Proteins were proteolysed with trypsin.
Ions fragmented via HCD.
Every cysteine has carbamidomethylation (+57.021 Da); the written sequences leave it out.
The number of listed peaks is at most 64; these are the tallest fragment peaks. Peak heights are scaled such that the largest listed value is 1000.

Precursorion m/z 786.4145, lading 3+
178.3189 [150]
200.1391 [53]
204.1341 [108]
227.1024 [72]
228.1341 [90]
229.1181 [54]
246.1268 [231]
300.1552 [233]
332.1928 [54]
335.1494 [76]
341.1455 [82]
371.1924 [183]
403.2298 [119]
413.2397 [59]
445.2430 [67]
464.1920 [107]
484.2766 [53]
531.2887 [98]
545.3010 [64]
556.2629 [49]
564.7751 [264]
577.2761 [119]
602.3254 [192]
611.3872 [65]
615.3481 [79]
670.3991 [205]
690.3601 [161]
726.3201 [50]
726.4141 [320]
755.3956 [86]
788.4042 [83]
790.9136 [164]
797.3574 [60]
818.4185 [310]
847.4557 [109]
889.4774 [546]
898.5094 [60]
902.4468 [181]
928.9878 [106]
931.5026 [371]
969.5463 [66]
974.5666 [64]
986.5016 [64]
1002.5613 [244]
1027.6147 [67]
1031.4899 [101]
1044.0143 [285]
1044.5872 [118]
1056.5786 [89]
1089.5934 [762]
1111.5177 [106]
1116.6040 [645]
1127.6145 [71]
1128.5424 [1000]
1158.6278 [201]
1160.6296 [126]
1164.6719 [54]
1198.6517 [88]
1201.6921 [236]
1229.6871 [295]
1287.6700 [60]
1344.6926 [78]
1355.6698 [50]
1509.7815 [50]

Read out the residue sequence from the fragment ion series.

The precursor sits at m/z 786.4145 with charge 3+, so the neutral mass is 2356.222 Da.

y series (read from the C-terminus; start 19.018, water plus a proton):
y2 204.1341: +185.1163 = possibly G + K (order not shown)
y3 332.1928: +128.0587 = Q
y4 403.2298: +71.0370 = A
y5 531.2887: +128.0589 = Q
y6 602.3254: +71.0367 = A
y7 788.4042: +186.0788 = W
y8 902.4468: +114.0426 = N
y9 1031.4899: +129.0431 = E
y10 1128.5424: +97.0525 = P
y12 1355.6698: +227.1274 = possibly A + R, or L/I + N, or Q + V (order not shown)
From the last y ion to the whole peptide (MH+): 1001.56 = a gap, left open

Here is the b series, read from the N-terminus and starting from a proton (1.007):
b(n) 611.3872: +610.3799 = a gap, left open
b(n) 726.4141: +115.0269 = D
b(n) 889.4774: +163.0633 = Y
b(n) 1002.5613: +113.0839 = L/I
b(n) 1116.6040: +114.0427 = N
b(n) 1229.6871: +113.0831 = L/I

These singly charged ions give only part of the sequence: <gap 610.3799>DYLNLPENWAQAQ<gap 185.1163>. Each L may be isoleucine.

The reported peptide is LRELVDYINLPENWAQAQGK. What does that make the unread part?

610.3799: LRELV, 610.380 by calculation
185.1163: GK, 185.116 by calculation
Total: 2356.218 Da calculated, 2356.222 Da from the precursor.

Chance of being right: 0.99
Assigned peaks: 204.1341 (y2); 332.1928 (y3); 403.2298 (y4); 531.2887 (y5); 602.3254 (y6); 788.4042 (y7); 902.4468 (y8); 1031.4899 (y9); 1128.5424 (y10); 564.7751 (y10(2+)); 1355.6698 (y12); 611.3872 (b5); 726.4141 (b6); 889.4774 (b7); 445.2430 (b7(2+)); 1002.5613 (b8); 1116.6040 (b9); 1229.6871 (b10); 615.3481 (b10(2+)); 1111.5177 (y10-NH3); 556.2629 (y10-NH3(2+)); 974.5666 (a8); 1201.6921 (a10); 200.1391 (internal IN-CO); 227.1024 (internal PE); 228.1341 (internal IN); 341.1455 (internal PEN); 726.3201 (internal PENWAQ)
Probable co-eluting peptide: GATGENLLQLLECR, charge 2, m/z 787.41; its peaks: 335.1494 (y2); 464.1920 (y3); 577.2761 (y4); 690.3601 (y5); 818.4185 (y6); 931.5026 (y7); 1044.5872 (y8); 1158.6278 (y9); 1287.6700 (y10); 1344.6926 (y11)